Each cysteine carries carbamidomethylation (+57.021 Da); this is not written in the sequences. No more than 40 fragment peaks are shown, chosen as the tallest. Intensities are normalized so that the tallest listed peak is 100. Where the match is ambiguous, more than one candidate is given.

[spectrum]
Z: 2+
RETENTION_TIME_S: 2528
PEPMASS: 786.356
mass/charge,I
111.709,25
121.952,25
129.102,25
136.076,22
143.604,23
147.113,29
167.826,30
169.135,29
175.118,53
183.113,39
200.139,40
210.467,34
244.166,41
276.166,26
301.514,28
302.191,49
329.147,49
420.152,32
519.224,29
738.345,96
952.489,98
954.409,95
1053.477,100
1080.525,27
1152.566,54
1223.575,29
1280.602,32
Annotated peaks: 175.118 y1, 276.166 y2, 420.152 b4, 519.224 b5, 738.345 y6, 954.409 y8, 1053.477 y9, 1152.566 y10, 1223.575 y11
Proposed peptide: TSCAVVTDFGEETR (99%)
PTMs: only the fixed ones; Cleavages seen: 7 of 13; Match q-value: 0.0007; Protein match: 40S ribosomal protein S12 (PTTT1_LOCUS1961, A0A8J9SUL4); Protein positions: 85-98; Species: Phaeodactylum tricornutum; Observed mass: 1570.697 Da; Residues whose order the peaks leave open: T1-C3, T7-D8, F9-E12

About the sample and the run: The analysed material came from Phaeodactylum tricornutum. Experimental condition: strain: Pt1 CCMP2561; material: cells; time: 7 days. Proteins were cut into peptides with trypsin. The measurements used Q Exactive HF as the mass spectrometer and HCD for fragmentation.